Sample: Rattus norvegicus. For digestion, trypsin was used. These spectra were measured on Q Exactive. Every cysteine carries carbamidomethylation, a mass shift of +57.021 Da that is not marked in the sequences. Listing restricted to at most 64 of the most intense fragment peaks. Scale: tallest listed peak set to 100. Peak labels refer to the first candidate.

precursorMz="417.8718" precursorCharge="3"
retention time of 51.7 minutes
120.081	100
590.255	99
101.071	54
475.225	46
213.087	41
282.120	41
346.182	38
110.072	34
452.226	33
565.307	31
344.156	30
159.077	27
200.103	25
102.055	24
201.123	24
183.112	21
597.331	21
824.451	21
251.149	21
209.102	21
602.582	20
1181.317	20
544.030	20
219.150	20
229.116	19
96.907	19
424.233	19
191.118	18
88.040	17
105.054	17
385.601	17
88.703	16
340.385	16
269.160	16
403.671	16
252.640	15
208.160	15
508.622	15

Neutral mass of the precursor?
1250.594 Da; that is (m/z − 1.00728) times 3.

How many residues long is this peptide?
12 residues.

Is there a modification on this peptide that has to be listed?
No modifications to list.

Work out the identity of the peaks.
mz,ion
346.182,y3 +GNR
475.225,y4 +E
590.255,y5 +D
344.156,y6(2+) +P
282.120,b3 +SGH
452.226,b5 +LG
565.307,b6 +L
424.233,a5
88.040,imm(D)
102.055,imm(E)
110.072,imm(H)

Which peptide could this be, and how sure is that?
{"SGHLGLPDEGNR": "90%"}

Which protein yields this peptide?
Secretogranin-2 (Scg2, P10362), residues 287 to 298 (other genes whose proteins hold it: 1).

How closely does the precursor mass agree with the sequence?
Referenced to the computed m/z of 417.8741, the error is -5.4 ppm.